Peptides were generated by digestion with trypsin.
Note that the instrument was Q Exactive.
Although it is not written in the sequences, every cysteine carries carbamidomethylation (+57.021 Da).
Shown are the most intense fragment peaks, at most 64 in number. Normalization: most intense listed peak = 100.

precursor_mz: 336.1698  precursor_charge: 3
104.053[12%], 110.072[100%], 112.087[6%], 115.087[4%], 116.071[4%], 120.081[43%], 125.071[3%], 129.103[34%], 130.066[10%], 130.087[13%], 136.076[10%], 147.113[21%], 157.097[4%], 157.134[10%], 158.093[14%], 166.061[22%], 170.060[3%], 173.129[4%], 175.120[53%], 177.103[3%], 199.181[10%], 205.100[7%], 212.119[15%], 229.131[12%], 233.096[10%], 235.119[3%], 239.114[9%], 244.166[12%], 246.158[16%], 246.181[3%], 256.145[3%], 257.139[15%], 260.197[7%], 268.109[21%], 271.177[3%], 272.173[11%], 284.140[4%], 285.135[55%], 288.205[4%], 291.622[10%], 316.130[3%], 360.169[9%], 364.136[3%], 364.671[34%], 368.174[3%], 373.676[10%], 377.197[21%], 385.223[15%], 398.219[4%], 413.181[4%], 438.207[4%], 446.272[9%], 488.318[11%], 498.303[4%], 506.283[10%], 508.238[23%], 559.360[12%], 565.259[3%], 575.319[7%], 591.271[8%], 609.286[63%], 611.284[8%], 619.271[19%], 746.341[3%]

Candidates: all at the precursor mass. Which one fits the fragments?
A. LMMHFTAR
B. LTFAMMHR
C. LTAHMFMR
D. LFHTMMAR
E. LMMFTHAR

It's D: LFHTMMAR. b and y ions matched in the spectrum: 2 for A, 1 for B, 2 for C, 8 for D and 2 for E.

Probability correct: 0.99
Fragment assignments:
mz,ion
110.072,immonium H
609.286,y5+
285.135,internal FH
175.120,y1+
120.081,immonium F
364.671,y6-H2O++
508.238,y4+
377.197,y3+
246.158,y2+
257.139,internal FH-CO
158.093,y1-NH3+
229.131,y2-NH3+
104.053,immonium M
233.096,internal TM
373.676,y6++
239.114,internal HT
360.169,y3-NH3+
591.271,y5-H2O+
205.100,internal TM-CO
112.087,immonium R-NH3
398.219,b3+
438.207,y7-H2O++
746.341,y6+
364.136,internal TMM